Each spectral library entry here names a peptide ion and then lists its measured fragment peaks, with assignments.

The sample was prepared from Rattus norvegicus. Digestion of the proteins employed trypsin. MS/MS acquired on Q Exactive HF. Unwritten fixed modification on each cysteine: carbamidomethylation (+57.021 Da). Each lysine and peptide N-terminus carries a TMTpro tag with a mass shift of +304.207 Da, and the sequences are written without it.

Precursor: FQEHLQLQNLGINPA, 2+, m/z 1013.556
110.071 = 66 imm(H),
138.055 = 43,
159.092 = 29,
187.108 = 256 y2,
204.087 = 41,
212.103 = 23 int NP,
225.087 = 26,
228.134 = 36 int NL,
242.150 = 38 int LQ,
243.109 = 24 int QN,
267.098 = 86,
284.124 = 66 y3-NH3,
285.156 = 52 int NLG,
301.151 = 82 y3,
305.214 = 27 whole tag,
356.193 = 41 int LQN,
396.188 = 22,
398.240 = 32 int NLGI,
451.320 = 22,
452.283 = 55 b1,
580.341 = 68 b2,
647.370 = 22,
681.390 = 31 a3,
709.384 = 204 b3,
712.884 = 24 b9-H2O++,
768.475 = 28,
818.448 = 154 a4,
846.443 = 623 b4,
927.450 = 28,
931.532 = 115 a5,
959.527 = 486 b5,
976.554 = 126,
1059.591 = 135 a6,
1069.573 = 41 b6-H2O,
1087.586 = 999 b6,
1172.675 = 75 a7,
1172.687 = 27,
1182.661 = 33 b7-H2O,
1200.670 = 503 b7,
1217.697 = 140,
1300.734 = 83 a8,
1310.714 = 40 b8-H2O,
1328.729 = 496 b8,
1345.753 = 24,
1397.751 = 85,
1414.777 = 116 a9,
1425.749 = 154 b9-NH3,
1442.771 = 775 b9,
1456.755 = 27,
1510.838 = 58,
1527.860 = 95 a10,
1537.840 = 61 b10-H2O,
1539.832 = 35,
1555.856 = 370 b10,
1567.857 = 36,
1578.827 = 27,
1584.883 = 28 a11,
1595.852 = 216 b11-NH3,
1612.876 = 514 b11,
1680.938 = 33,
1697.967 = 50 a12,
1725.961 = 55 b12,
1822.980 = 50 b13-NH3,
1840.002 = 55 b13
Est. probability: 0.99

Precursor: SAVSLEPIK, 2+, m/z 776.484
110.071 = 59,
120.081 = 18,
136.076 = 28,
175.119 = 29,
179.170 = 16,
230.170 = 90,
232.177 = 27,
233.180 = 61,
305.215 = 87 whole tag,
323.225 = 64,
348.257 = 20,
376.252 = 25,
388.288 = 30,
392.247 = 82 b1,
435.288 = 20 a2,
451.320 = 251 y1,
463.284 = 122 b2,
475.320 = 30,
501.320 = 28,
505.333 = 25,
534.357 = 36 a3,
562.352 = 161 b3,
564.405 = 22 y2,
604.363 = 31,
611.349 = 15,
631.374 = 27 b4-H2O,
649.385 = 133 b4,
660.455 = 13,
661.457 = 536 y3,
663.402 = 20,
675.399 = 56,
734.475 = 31 a5,
744.458 = 37 b5-H2O,
748.454 = 14,
762.469 = 125 b5,
771.404 = 50,
772.489 = 60 y4-H2O,
790.499 = 93 y4,
833.492 = 14,
863.516 = 48 a6,
873.501 = 15 b6-H2O,
885.491 = 22,
891.511 = 432 b6,
903.583 = 47 y5,
988.564 = 40 b7,
990.616 = 124 y6,
1073.656 = 14 a8,
1089.686 = 32 y7,
1101.648 = 67 b8,
1160.724 = 27 y8,
1247.754 = 32,
1319.788 = 26,
1322.798 = 26,
1326.716 = 24,
1330.728 = 16,
1373.811 = 23,
1376.822 = 35,
1390.823 = 318,
1394.836 = 354,
1487.845 = 29,
1533.950 = 48,
1551.961 = 999 p,
2166.002 = 27,
2170.017 = 36
Est. probability: 0.99

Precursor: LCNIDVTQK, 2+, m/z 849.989
110.071 = 14,
175.119 = 23,
179.170 = 14,
230.170 = 83,
232.177 = 22,
233.180 = 61,
272.172 = 83,
305.214 = 98 whole tag,
323.225 = 26,
376.251 = 16,
388.288 = 37,
390.304 = 53 a1,
404.282 = 11,
418.298 = 136 b1,
451.320 = 143 y1,
503.192 = 14 int CNID,
505.330 = 11,
548.299 = 14,
548.373 = 31,
550.335 = 18 a2,
562.352 = 22 y2-NH3,
578.330 = 49 b2,
579.379 = 72 y2,
652.367 = 17,
664.377 = 17 a3,
680.426 = 185 y3,
692.372 = 121 b3,
759.342 = 11,
777.461 = 50 a4,
779.495 = 138 y4,
805.457 = 105 b4,
840.982 = 24 p-H2O++,
894.521 = 137 y5,
920.483 = 307 b5,
991.557 = 27 a6,
1007.606 = 37 y6,
1019.552 = 155 b6,
1102.591 = 16 b7-H2O,
1119.600 = 71,
1121.654 = 34 y7,
1124.555 = 13,
1137.625 = 14,
1230.647 = 14 b8-H2O,
1248.657 = 61 b8,
1266.672 = 26,
1281.680 = 76 y8,
1305.654 = 13,
1312.681 = 14,
1323.757 = 30,
1394.764 = 32,
1466.800 = 29,
1469.810 = 32,
1493.808 = 13,
1507.807 = 12,
1520.811 = 68,
1524.825 = 65,
1537.833 = 413,
1541.846 = 448,
1568.844 = 19,
1653.947 = 13,
1681.945 = 67,
1698.843 = 50,
1698.973 = 999 p,
2276.935 = 17
Est. probability: 0.99